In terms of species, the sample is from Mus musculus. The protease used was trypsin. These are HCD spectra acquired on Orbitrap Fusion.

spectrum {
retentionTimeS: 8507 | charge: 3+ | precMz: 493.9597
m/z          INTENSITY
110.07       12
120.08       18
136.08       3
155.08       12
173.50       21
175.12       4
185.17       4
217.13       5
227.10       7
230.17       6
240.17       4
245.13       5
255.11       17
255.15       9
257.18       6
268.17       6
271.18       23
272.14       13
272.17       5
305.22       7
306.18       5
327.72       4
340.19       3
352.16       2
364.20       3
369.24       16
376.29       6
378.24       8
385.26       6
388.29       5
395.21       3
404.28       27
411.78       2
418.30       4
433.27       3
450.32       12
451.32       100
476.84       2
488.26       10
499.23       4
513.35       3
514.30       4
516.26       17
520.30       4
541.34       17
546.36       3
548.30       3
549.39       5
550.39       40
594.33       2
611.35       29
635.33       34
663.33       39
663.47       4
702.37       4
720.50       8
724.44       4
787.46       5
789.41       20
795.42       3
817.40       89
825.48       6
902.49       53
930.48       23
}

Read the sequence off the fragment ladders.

The precursor, m/z 493.9597 with charge state 3+, has neutral mass 1478.857 Da.

Reading the y ions from the C-terminus, with water plus a proton (19.018) as the start:
y1 451.32: +432.30 = K(+304.21)
y2 550.39: +99.07 = V
y3 663.47: +113.08 = L/I
y4 720.50: +57.03 = G
From the end of the y ladder to the whole peptide (MH+): 759.36 = residues not identified by this step

Beginning at a proton (1.007), read the b ions from the N-terminus:
b2 272.14: +271.13 = a gap, perhaps D + R
b4 516.26: +244.12 = a gap, perhaps F + P, or L/I + M
b5 663.33: +147.07 = F
b7 817.40: +154.07 = a gap, perhaps G + P
b8 930.48: +113.08 = L/I
Remainder from the last b ion to MH+ minus water: 531.37 = a gap, perhaps K(+304.21) + V

Given the precursor mass, the b ion at 663.33 and the y ion at 720.50 break bonds that are 97.04 apart: P

Together the steps give <gap 271.13><gap 244.12>FPGLVK(tmtpro), with each open stretch written as its mass. L stands for leucine or isoleucine, which have the same mass.

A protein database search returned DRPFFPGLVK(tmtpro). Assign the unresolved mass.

271.13 = DR (calculated 271.128)
244.12 = PF (calculated 244.121)
The whole peptide comes to 1478.857 Da, against 1478.857 measured.

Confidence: very strong, 99%
Fragment annotation: 120.08 is imm(F); 155.08 is int(PG); 217.13 is int(PF-CO); 245.13 is int(PF); 255.11 is b2-NH3; 268.17 is int(PGL); 272.14 is b2; 305.22 is cleaved tag; 352.16 is b3-NH3; 451.32 is y1; 488.26 is a4; 499.23 is b4-NH3; 516.26 is b4; 548.30 is int(RPFF); 550.39 is y2; 635.33 is a5; 663.33 is b5; 663.47 is y3; 720.50 is y4; 789.41 is a7; 817.40 is b7; 902.49 is a8; 930.48 is b8